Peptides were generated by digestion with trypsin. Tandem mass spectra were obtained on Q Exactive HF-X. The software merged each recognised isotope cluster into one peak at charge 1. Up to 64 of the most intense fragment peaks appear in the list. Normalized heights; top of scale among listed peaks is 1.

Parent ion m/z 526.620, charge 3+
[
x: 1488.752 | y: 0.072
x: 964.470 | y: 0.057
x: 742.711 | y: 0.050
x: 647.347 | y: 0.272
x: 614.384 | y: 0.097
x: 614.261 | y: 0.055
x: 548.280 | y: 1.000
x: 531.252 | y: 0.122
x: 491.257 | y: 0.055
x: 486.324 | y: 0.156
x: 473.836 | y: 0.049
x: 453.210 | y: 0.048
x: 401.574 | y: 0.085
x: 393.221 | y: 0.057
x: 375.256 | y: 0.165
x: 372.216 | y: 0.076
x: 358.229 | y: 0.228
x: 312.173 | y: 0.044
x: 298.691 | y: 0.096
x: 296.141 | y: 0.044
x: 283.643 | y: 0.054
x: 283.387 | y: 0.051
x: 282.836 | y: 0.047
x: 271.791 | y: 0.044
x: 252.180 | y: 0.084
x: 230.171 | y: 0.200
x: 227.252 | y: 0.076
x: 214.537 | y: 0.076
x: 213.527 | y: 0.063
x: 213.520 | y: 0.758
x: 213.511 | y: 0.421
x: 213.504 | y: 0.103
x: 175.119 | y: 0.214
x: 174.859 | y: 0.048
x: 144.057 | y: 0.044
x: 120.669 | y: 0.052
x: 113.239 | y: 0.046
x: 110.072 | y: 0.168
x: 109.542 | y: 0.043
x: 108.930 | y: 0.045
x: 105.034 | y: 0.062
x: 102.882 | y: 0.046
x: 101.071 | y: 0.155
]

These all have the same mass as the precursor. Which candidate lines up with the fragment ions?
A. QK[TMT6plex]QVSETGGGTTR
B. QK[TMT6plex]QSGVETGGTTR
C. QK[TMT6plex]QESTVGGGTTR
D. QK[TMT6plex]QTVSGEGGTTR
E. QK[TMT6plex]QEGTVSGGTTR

Choice C, QK[TMT6plex]QESTVGGGTTR.

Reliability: 99%
Marked peaks: 548.28 y6, 647.35 y7, 175.12 y1, 230.17 intact tag, 486.32 b2, 101.07 a1, 531.25 y6-17, 614.38 b3, 298.69 b3-18^2, 372.22 b4^2, 964.47 y10, 491.26 y5